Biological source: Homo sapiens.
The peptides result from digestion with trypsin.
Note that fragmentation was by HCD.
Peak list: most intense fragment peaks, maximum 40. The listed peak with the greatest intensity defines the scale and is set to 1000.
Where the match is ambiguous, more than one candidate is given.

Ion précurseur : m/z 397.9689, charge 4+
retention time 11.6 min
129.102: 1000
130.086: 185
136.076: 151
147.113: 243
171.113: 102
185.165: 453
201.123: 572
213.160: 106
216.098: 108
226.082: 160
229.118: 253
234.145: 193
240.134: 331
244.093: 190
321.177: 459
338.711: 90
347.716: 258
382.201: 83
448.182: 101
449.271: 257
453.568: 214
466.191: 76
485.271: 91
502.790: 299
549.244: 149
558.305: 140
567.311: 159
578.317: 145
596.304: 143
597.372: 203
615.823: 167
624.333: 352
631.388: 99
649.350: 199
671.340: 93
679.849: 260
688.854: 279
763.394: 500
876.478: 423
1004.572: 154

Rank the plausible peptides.
IVENEKINAEKSSK
Confidence in the match: very strong, 99%

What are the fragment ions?
| m/z | ion |
|---|---|
| 129.102 | y1-H2O |
| 130.086 | y1-NH3 |
| 147.113 | y1 |
| 185.165 | a2 |
| 201.123 | int(VE-CO) |
| 213.160 | b2 |
| 216.098 | int(EN-CO) |
| 226.082 | int(EN-H2O) |
| 229.118 | int(VE) |
| 234.145 | y2 |
| 244.093 | int(EN) |
| 321.177 | y3 |
| 382.201 | y7 2+ |
| 449.271 | y4 |
| 485.271 | int(NEKI) |
| 502.790 | y9 2+ |
| 558.305 | y10-H2O 2+ |
| 567.311 | y10 2+ |
| 578.317 | y5 |
| 615.823 | y11-NH3 2+ |
| 624.333 | y11 2+ |
| 649.350 | y6 |
| 679.849 | y12-H2O 2+ |
| 688.854 | y12 2+ |
| 763.394 | y7 |
| 876.478 | y8 |
| 1004.572 | y9 |

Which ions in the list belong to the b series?
b2.

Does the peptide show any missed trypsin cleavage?
Missed after K6 and K11; count 2.

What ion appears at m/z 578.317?
That's y5 at m/z 578.317, in other words the last 5 residues (EKSSK), charge 1+.